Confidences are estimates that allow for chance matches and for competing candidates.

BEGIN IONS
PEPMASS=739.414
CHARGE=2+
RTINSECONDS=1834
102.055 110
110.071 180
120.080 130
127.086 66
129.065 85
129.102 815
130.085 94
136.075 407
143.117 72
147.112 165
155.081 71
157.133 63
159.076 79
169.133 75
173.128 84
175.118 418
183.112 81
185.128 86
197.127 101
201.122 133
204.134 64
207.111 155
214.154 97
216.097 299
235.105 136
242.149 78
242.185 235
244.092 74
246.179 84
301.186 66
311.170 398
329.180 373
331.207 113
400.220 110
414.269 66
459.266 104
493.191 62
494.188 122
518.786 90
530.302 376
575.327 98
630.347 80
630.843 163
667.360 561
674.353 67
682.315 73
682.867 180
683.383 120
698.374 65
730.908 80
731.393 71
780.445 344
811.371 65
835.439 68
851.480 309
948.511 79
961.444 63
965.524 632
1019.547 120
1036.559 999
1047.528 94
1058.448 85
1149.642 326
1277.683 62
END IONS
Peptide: ISQIANALHAQGVR [high, 99%]
Monoisotopic mass: 1476.8161 Da; Matched intensity: 61%; Cleavages seen: 12 of 13; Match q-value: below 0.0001; Source protein: acetate--CoA ligase (PTTT1_LOCUS20508, A0A8J9T2C2); Species: Phaeodactylum tricornutum; Residues whose order the peaks leave open: G12-V13
What each peak is: 1036.559 (y10); 965.524 (y9); 667.360 (y6); 175.118 (y1); 311.170 (b3-H2O); 530.302 (y5); 329.180 (b3); 780.445 (y7); 1149.642 (y11); 851.480 (y8); 216.097 (internal SQ); 682.867 (y13++); 110.071 (imm(H)); 630.843 (y12-NH3++); 201.122 (b2); 331.207 (y3); 400.220 (internal SQIA); 459.266 (y4); 575.327 (y11++); 214.154 (internal QI-CO); 518.786 (y10++); 185.128 (internal IA); 173.128 (a2); 183.112 (b2-H2O); 242.149 (internal QI); 674.353 (y13-NH3++); 301.186 (a3); 698.374 (b7); 157.133 (internal IA-CO)

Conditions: The sample under study is from Phaeodactylum tricornutum. The sample: material: cells. The protease here was trypsin. Acquired on Q Exactive Plus.